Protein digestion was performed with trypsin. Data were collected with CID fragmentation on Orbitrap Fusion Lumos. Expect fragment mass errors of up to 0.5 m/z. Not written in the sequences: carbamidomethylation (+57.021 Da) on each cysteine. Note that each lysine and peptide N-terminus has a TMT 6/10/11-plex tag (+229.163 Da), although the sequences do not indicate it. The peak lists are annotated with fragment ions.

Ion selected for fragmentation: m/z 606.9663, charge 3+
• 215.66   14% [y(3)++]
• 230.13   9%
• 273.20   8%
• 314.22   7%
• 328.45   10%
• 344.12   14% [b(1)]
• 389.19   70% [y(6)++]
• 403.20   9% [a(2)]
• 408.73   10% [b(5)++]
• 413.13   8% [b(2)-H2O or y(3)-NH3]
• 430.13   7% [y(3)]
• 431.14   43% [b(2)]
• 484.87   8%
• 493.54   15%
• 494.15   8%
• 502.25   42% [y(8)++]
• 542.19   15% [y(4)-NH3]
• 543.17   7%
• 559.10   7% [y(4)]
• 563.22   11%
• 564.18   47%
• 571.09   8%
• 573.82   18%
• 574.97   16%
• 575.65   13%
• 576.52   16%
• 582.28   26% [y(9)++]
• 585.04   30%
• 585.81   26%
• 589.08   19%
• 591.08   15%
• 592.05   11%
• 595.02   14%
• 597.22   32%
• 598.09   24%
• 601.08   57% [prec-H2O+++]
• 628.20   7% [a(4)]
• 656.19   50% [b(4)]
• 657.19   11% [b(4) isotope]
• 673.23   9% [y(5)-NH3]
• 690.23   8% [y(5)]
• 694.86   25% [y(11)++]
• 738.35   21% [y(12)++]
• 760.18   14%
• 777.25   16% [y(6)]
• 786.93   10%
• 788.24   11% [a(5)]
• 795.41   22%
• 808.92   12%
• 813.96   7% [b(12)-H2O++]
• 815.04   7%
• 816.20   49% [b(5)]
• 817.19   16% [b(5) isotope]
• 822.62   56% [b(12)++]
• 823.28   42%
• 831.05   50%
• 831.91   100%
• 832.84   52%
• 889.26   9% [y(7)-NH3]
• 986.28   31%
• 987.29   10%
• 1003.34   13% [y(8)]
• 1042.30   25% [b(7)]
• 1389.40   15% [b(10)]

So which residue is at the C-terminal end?
Arginine (R)

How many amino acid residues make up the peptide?
13 residues in total.

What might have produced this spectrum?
{"NSPQCPESMEVRR": "99%"}

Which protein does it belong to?
Lipopolysaccharide-responsive and beige-like anchor protein (LRBA, P50851), residues 828 to 840.

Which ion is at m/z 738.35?
The peak at m/z 738.35 belongs to y(12)++, i.e. the last 12 residues (SPQCPESMEVRR), charge 2+.

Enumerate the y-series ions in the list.
y3, y4, y5, y6, y8, y9, y11 and y12.